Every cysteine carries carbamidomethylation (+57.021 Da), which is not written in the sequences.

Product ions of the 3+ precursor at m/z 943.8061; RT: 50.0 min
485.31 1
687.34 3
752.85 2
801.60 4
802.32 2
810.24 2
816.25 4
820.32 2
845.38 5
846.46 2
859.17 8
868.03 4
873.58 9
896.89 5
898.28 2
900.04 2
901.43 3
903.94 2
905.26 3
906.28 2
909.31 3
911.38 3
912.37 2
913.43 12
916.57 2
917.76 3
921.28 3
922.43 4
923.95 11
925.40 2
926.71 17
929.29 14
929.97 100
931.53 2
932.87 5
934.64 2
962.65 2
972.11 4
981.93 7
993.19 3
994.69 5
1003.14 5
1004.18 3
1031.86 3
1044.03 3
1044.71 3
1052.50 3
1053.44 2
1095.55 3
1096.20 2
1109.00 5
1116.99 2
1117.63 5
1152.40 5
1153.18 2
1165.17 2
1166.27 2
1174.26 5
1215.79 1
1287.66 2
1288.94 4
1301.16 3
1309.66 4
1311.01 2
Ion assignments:
845.38 y7
846.46 y7 iso1
873.58 y22+++
926.71 b16-H2O++
993.19 b17++
1003.14 y16++
1052.50 y17++
Likeliest peptide: VLGDVIEVHGK(+43.01)HEERQDEHGFISR (confidence 25%); else (+43.01)-VLGDVIEVHGKHEERQDEHGFISR (confidence 15%)

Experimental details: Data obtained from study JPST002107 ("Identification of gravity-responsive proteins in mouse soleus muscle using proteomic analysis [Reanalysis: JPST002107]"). Derived from Mus musculus. Recorded for this sample: strain: C57BL/6J; material: soleus muscle; treatment: hypergravity. Protease used: trypsin. Acquired on LTQ Orbitrap Elite. Fragment masses are of low resolution, good to about 0.5 m/z.